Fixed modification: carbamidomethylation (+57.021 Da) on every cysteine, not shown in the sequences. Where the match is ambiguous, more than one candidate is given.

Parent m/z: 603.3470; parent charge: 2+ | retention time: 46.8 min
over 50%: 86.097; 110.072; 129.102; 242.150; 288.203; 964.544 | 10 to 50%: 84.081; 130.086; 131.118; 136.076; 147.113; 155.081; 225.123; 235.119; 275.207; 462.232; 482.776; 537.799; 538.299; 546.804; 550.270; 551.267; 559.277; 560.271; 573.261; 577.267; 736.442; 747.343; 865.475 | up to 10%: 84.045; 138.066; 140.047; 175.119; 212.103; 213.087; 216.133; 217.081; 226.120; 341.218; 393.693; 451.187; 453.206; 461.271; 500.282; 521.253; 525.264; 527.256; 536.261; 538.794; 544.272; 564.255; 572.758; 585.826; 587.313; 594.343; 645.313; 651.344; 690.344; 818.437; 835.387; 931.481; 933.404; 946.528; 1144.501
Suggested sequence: IQVEFKGEKK
Confidence: very high
Mods: none
Molecular formula: C55H92N14O16
Calculated mass: 1204.6816 Da
Mass error: -1.8 ppm
Share of listed intensity explained: 46%
Source protein: Uncharacterized protein (NEMVEDRAFT_v1g189485, A7SG65)
Residues: 103-112
Protein's organism: Nematostella vectensis
Order taken from the database: E4-K6, G7-E8
Explained peaks: 84.045 E-H2O immonium, 84.081 K-NH3 immonium, 86.097 L/I immonium, 129.102 y(1)-H2O, 130.086 y(1)-NH3, 147.113 y(1), 225.123 b(2)-NH3, 242.150 b(2), 275.207 y(2), 341.218 b(3), 461.271 y(4), 462.232 internal EFKG, 482.776 y(8)^2+, 537.799 y(9)-H2O^2+, 546.804 y(9)^2+, 594.343 p-H2O^2+, 865.475 y(7), 931.481 b(8), 946.528 y(8)-H2O, 964.544 y(8)

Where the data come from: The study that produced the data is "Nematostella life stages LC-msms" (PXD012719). The sample under study is from Nematostella vectensis. The study compares proteomes, especially toxin abundances, across life stages of the sea anemone Nematostella vectensis. Unfertilized eggs (4 replicates) were re-run separately from other stages to avoid carry-over of abundant adult toxins, and one adult female sample was re-run for comparability with the earlier dataset. Digestion enzyme: trypsin. Recorded with HCD fragmentation (instrument: Q Exactive).